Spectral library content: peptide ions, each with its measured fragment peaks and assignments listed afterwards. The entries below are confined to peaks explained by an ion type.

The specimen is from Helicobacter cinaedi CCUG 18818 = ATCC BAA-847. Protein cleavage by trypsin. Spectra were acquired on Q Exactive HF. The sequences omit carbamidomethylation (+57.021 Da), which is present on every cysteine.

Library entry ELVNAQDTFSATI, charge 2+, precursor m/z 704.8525
(101.071,6.6) <immonium Q>
(120.081,58.2) <immonium F>
(131.082,6.2) <internal-SA-CO>
(132.102,32.7) <y1>
(141.066,4.7) <internal-SA-H2O>
(145.097,11.3) <internal-AT-CO>
(158.093,5.8) <internal-NA-CO>
(159.076,8.7) <internal-SA>
(173.092,17.1) <internal-AT>
(186.087,18.4) <internal-NA>
(200.104,5.3) <internal-AQ>
(214.118,20.3) <internal-VN>
(215.139,93.2) <a2>
(225.123,12.9) <b2-H2O>
(233.149,100.0) <y2>
(235.108,6.2) <internal-FS>
(242.114,7.8) <internal-SAT-H2O>
(243.134,58.7) <b2>
(244.093,7.4) <internal-QD>
(260.123,9.6) <internal-SAT>
(285.155,9.0) <internal-VNA>
(286.175,13.5) <y3-H2O>
(314.146,8.7) <internal-NAQ>
(315.127,9.3) <internal-AQD>
(324.192,18.5) <b3-H2O>
(327.129,7.9) <internal-QDT-H2O>
(342.202,8.6) <b3>
(345.141,7.7) <internal-QDT>
(373.207,16.0) <y4-H2O>
(413.211,4.2) <internal-VNAQ>
(429.172,13.7) <internal-NAQD>
(438.234,9.0) <b4-H2O>
(456.245,7.2) <b4>
(509.271,31.1) <b5-H2O>
(510.260,7.3) <b5-NH3>
(520.277,7.6) <y5-H2O>
(527.287,13.9) <b5>
(621.323,4.8) <y6-H2O>
(655.339,8.6) <b6>
(736.354,6.7) <y7-H2O>
(752.355,5.9) <b7-H2O>
(770.368,14.0) <b7>
(853.410,15.3) <b8-H2O>
(854.396,11.4) <b8-NH3>
(871.412,12.0) <b8>
(1087.500,7.7) <b10-H2O>
Match probability: 99%

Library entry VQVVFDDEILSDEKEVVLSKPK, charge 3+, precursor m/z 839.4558
(101.071,4.2) <immonium Q>
(120.081,9.9) <immonium F>
(129.102,20.5) <y1-H2O>
(147.113,3.9) <y1>
(171.149,5.8) <internal-VV-CO>
(185.165,10.3) <internal-VL-CO>
(199.144,6.0) <internal-VV>
(199.181,2.8) <internal-IL-CO>
(200.139,8.6) <a2>
(211.108,23.7) <b2-NH3>
(213.160,4.1) <internal-VL>
(216.134,10.1) <internal-SK>
(226.155,6.6) <y2-H2O>
(227.176,3.6) <internal-IL>
(228.134,100.0) <b2>
(244.165,27.8) <y2>
(245.076,3.7) <internal-DE>
(310.176,3.7) <b3-NH3>
(327.202,35.6) <b3>
(329.219,2.8) <internal-LSK>
(358.163,4.6) <internal-DEI>
(360.105,6.7) <internal-DDE>
(372.261,5.5) <y3>
(378.129,5.8) <internal-FDD>
(426.272,3.1) <b4>
(459.293,7.0) <y4>
(473.186,5.0) <internal-DDEI>
(507.172,10.9) <internal-FDDE>
(572.374,8.9) <y5>
(671.446,7.1) <y6>
(736.427,3.6) <y13++>
(770.508,3.6) <y7>
(792.961,3.0) <y14++>
(857.489,3.9) <y15++>
(899.563,4.9) <y8>
(914.998,5.7) <y16++>
(923.447,3.0) <b16++>
(972.508,9.3) <y17++>
(1027.657,3.9) <y9>
(1037.536,3.9) <y18-NH3++>
(1046.047,20.6) <y18++>
(1095.581,17.7) <y19++>
(1145.122,17.5) <y20++>
(1156.709,5.4) <y10>
(1271.726,5.8) <y11>
(1358.752,17.5) <y12>
(1471.842,13.4) <y13>
(1584.905,2.9) <y14>
Match probability: 99%

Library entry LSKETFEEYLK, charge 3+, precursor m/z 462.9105
(102.055,8.2) <immonium E>
(120.081,45.3) <immonium F>
(129.102,100.0) <y1-H2O>
(130.086,24.0) <y1-NH3>
(136.076,31.4) <immonium Y>
(147.113,46.0) <y1>
(173.129,12.2) <a2>
(201.123,17.7) <b2>
(260.197,21.8) <y2>
(341.178,7.2) <y5++>
(345.179,8.3) <b6-NH3++>
(423.260,11.6) <y3>
(534.295,8.2) <y4-H2O>
(552.304,14.2) <y4>
(681.352,14.4) <y5>
(929.456,13.9) <y7>
(1040.496,5.5) <y8-H2O>
(1058.506,21.2) <y8>
Match probability: 99%

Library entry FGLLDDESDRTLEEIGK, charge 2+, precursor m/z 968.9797
(120.081,20.7) <immonium F>
(129.102,38.9) <y1-H2O>
(130.086,17.4) <y1-NH3>
(143.118,8.1) <internal-GL-CO>
(147.113,26.0) <y1>
(171.113,6.2) <internal-GL>
(177.103,6.8) <a2>
(186.124,20.8) <y2-H2O>
(187.109,10.0) <y2-NH3>
(201.125,5.4) <internal-LD-CO>
(204.134,100.0) <y2>
(205.097,32.7) <b2>
(229.118,5.7) <internal-LD>
(317.219,43.6) <y3>
(318.182,68.7) <b3>
(428.251,13.3) <y4-H2O>
(446.263,22.1) <y4>
(546.293,7.6) <b5>
(575.299,11.6) <y5>
(625.285,5.4) <b11++>
(643.309,5.1) <b6-H2O>
(696.333,16.5) <y12++>
(746.338,6.5) <b13++>
(810.392,12.2) <y14++>
(810.883,23.7) <b14++>
(866.951,6.0) <y15++>
(867.424,7.2) <b15++>
(895.445,7.9) <y16++>
(945.521,22.6) <y8>
(959.974,9.7) <p-H2O++>
(960.449,20.8) <p-NH3++>
(1147.586,12.3) <y10>
(1276.629,21.5) <y11>
(1391.662,20.0) <y12>
(1473.680,7.7) <b13-H2O>
(1474.654,5.8) <b13-NH3>
(1488.672,5.3) <y13-H2O>
(1491.695,16.8) <b13>
(1506.691,37.9) <y13>
(1592.742,11.6) <a14>
(1619.759,15.5) <y14>
(1620.752,63.8) <b14>
(1733.796,14.6) <b15>
Match probability: 99%

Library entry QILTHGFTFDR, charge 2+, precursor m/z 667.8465
(101.071,8.4) <a1>
(110.072,26.0) <immonium H>
(120.081,15.1) <immonium F>
(158.093,4.1) <y1-NH3>
(175.119,44.0) <y1>
(187.144,100.0) <internal-LT-CO>
(195.088,6.4) <internal-HG>
(197.128,23.0) <internal-LT-H2O>
(214.155,45.2) <a2>
(215.139,18.1) <internal-LT>
(224.140,17.0) <b2-H2O>
(239.114,6.8) <internal-TH>
(242.150,18.6) <b2>
(337.224,8.6) <b3-H2O>
(338.209,6.7) <b3-NH3>
(355.233,5.8) <b3>
(437.216,3.7) <y3>
(440.209,36.8) <y7++>
(490.732,12.4) <y8++>
(538.265,11.4) <y4>
(576.318,7.6) <b5-NH3>
(603.816,4.5) <y10++>
(633.332,5.2) <b6-NH3>
(658.841,19.8) <p-H2O++>
(659.336,29.3) <p-NH3++>
(685.332,12.9) <y5>
(742.351,83.4) <y6>
(862.388,4.3) <y7-NH3>
(879.411,53.6) <y7>
(962.440,4.1) <y8-H2O>
(980.460,57.8) <y8>
(1075.539,10.6) <y9-H2O>
(1076.523,7.5) <y9-NH3>
(1093.544,50.5) <y9>
Match probability: 99%

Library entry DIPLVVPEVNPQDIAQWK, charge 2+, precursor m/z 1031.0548
(147.112,1.6) <y1>
(159.091,1.5) <immonium W>
(183.149,24.7) <internal-IP-CO>
(199.107,1.5) <internal-PE-CO>
(200.103,2.2) <internal-AQ>
(201.123,9.1) <a2>
(211.144,67.9) <internal-IP>
(213.159,1.5) <internal-LV>
(226.118,1.9) <internal-PQ>
(227.103,6.0) <internal-PE>
(229.117,6.6) <b2>
(310.212,91.0) <internal-PLV>
(326.171,32.6) <b3>
(333.191,6.9) <y2>
(341.144,5.0) <internal-PQD>
(409.280,25.2) <internal-PLVV>
(411.260,5.7) <a4>
(421.245,2.4) <b4-H2O>
(425.239,19.2) <internal-VVPE>
(439.255,32.5) <b4>
(443.238,2.2) <y3-H2O>
(444.225,2.5) <y3-NH3>
(454.231,4.5) <internal-PQDI>
(455.186,3.3) <internal-NPQD>
(461.249,3.1) <y3>
(510.328,9.5) <a5>
(520.312,1.5) <b5-H2O>
(532.286,10.0) <y4>
(538.323,33.5) <b5>
(609.401,3.8) <a6>
(637.394,7.0) <b6>
(645.373,12.2) <y5>
(653.327,6.2) <internal-PQDIAQ>
(665.323,2.6) <internal-PEVNPQ>
(712.861,6.5) <y12++>
(760.398,7.1) <y6>
(871.431,1.6) <y7-NH3>
(968.483,2.5) <y8-NH3>
(985.510,34.5) <y8>
(1082.527,2.0) <y9-NH3>
(1099.550,14.9) <y9>
(1198.622,8.4) <y10>
(1327.661,2.7) <y11>
(1406.713,3.2) <y12-H2O>
(1407.699,5.6) <y12-NH3>
(1424.715,100.0) <y12>
(1523.788,19.6) <y13>
(1622.862,3.4) <y14>
Match probability: 99%